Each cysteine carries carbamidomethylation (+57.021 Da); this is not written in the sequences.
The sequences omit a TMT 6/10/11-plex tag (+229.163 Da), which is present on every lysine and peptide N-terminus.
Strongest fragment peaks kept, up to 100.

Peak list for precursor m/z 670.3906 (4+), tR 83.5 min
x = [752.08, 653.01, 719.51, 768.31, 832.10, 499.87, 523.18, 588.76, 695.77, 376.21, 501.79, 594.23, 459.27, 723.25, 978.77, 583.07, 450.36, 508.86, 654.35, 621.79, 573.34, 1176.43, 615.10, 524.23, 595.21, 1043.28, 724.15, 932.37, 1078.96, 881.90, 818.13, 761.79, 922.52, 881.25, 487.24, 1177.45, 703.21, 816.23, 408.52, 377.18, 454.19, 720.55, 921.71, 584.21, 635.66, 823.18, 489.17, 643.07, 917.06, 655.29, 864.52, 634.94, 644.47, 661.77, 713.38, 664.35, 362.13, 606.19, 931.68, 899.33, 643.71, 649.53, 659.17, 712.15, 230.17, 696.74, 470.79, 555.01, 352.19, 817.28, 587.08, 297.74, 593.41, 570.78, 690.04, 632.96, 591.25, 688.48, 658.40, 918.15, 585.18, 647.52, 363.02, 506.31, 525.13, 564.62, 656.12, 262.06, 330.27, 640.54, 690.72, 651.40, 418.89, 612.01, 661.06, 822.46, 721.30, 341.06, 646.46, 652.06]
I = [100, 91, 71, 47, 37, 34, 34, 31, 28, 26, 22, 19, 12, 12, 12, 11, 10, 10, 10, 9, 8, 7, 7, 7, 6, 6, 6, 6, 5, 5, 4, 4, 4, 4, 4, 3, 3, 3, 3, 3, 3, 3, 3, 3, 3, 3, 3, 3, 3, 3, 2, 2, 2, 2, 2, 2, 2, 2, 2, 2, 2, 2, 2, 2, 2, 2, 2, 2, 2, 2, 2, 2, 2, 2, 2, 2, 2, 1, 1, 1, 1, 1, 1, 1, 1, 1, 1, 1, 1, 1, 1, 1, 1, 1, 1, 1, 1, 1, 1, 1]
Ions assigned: y4 2+ 362.13, y1 376.21, y1 iso1 377.18, b6 2+ 459.27, b7 2+ 508.86, y2 523.18, y2 iso1 524.23, b8 2+ 573.34, y8 2+ 588.76, y3 594.23, y3 iso1 595.21, y12 3+ 621.79, b4 703.21, y4 723.25, y4 iso1 724.15, b9 2+ 752.08, b5 816.23, b5 iso1 817.28, y10 2+ 832.10, b11 2+ 864.52, b6-H2O 899.33, b13 2+ 978.77, y8 1176.43, y8 iso1 1177.45
Proposed peptide: SIICITVEKPQDIEAFK (0.99)
Modifications: only the fixed ones | Calculated mass: 2677.5333 Da | Matched intensity: 43% | Cleavages seen: 11 of 16 | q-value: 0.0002 | Source protein: Dihydrolipoyllysine-residue acetyltransferase component of pyruvate dehydrogenase complex, mitochondrial (Dlat, Q8BMF4) | Neutral mass: 2677.533 Da | Cleavage: one end was not made by the enzyme | Residues whose order the peaks leave open: S1-C4, P10-Q11, D12-I13

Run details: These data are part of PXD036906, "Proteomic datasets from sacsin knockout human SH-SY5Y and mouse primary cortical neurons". Organism of origin: Mus musculus. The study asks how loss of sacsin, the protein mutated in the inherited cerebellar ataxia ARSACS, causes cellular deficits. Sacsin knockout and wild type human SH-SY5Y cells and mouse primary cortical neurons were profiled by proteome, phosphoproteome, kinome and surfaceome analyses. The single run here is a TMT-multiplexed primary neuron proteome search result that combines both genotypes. The protease used was trypsin. Which fragmentation method? CID. Low-resolution MS/MS; allow 0.5 m/z on fragment masses.